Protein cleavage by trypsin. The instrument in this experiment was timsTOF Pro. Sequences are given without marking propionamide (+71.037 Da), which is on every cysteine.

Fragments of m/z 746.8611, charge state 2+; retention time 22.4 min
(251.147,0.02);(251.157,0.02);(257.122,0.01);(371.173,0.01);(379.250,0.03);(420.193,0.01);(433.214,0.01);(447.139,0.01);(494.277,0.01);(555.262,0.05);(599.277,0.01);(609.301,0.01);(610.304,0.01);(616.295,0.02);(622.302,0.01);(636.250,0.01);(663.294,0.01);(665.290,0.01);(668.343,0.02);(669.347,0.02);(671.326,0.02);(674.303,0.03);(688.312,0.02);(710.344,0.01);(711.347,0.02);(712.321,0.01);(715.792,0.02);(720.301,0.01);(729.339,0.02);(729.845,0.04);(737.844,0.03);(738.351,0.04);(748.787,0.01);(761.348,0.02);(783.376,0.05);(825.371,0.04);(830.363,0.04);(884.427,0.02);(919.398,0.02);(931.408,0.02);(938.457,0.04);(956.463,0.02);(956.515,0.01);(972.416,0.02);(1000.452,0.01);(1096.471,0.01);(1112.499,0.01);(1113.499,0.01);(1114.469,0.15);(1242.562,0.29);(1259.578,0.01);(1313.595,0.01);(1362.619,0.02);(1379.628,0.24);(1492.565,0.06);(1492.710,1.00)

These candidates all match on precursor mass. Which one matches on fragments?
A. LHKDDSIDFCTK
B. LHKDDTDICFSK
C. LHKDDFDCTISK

B

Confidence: 99%
Peak identities:
ion	m/z
y4+	555.262
y5+	668.343
y6+	783.376
y7+	884.427
y9+	1114.469
y10+	1242.562
y11+	1379.628
b2+	251.147
b3+	379.250
b4+	494.277
b5+	609.301
b6+	710.344
b7+	825.371
b8+	938.457
b9+	1112.499
b10+	1259.578
y9-H2O+	1096.471
y11-NH3+	1362.619
b11-NH3++	665.290
precursor-H2O++	737.844
precursor-NH3++	738.351
precursor+	1492.710
int(DDTD)	447.139
b9+ M+1	1113.499